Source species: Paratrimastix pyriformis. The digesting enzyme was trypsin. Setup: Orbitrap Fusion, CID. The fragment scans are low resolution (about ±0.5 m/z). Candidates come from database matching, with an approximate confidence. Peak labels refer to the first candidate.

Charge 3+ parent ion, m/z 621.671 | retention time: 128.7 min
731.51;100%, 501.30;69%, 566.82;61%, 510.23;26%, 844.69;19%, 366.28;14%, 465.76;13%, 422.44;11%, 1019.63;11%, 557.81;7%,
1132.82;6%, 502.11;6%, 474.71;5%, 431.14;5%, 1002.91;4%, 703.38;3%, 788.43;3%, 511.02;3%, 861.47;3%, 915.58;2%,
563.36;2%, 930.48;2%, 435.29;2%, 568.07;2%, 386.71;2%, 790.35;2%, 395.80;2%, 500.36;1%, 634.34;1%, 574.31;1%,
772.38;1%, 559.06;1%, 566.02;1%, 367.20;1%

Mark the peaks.
- 435.29: y3
- 563.36: y4
- 731.51: y6
- 366.28: y6++
- 844.69: y7
- 915.58: y8
- 703.38: b4
- 861.47: b6
- 474.71: b7++
- 1019.63: b8
- 510.23: b8++
- 1132.82: b9
- 566.82: b9++
- 788.43: b13++
- 930.48: b7-H2O
- 465.76: b7-H2O++
- 557.81: b9-H2O++
- 422.44: b6-H2O++ or y7++
- 501.30: b8-H2O++ or y9++

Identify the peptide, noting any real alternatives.
1. (tmt)-SAWESASALPAQFLR [99%]